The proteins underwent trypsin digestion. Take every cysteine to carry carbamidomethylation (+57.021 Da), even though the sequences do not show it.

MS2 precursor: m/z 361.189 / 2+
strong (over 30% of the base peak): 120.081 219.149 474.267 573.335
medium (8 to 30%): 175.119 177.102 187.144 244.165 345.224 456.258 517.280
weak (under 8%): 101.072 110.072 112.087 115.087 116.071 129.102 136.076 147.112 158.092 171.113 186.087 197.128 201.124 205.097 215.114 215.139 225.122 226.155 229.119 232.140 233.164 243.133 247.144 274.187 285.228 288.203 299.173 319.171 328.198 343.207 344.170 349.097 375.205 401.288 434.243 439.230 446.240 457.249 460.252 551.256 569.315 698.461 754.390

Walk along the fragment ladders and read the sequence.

The precursor ion at m/z 361.189 carries charge 2+, so its neutral mass is 720.363 Da.

y fragments, read from the C-terminus, starting with one water and one proton (19.018):
y1 147.112: +128.094 = K
y2 244.165: +97.053 = P
y3 375.205: +131.040 = M
y4 446.240: +71.035 = A
y5 517.280: +71.040 = A
Subtract the last y ion from the whole peptide (MH+): 204.09 = a gap that could be F + G

Sequence with mass gaps: [204.09 Da]AAMPK.

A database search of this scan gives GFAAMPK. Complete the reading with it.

Gap 204.09 -> GF (204.090)
Peptide mass: 720.363 Da (calculated).

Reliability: 0.98
Peak assignments:
- imm. F, 120.081
- y1-H2O, 129.102
- y1, 147.112
- a2, 177.102
- b2, 205.097
- y4-NH3++, 215.114
- y2-H2O, 226.155
- y2, 244.165
- y3, 375.205
- y4, 446.240
- y5, 517.280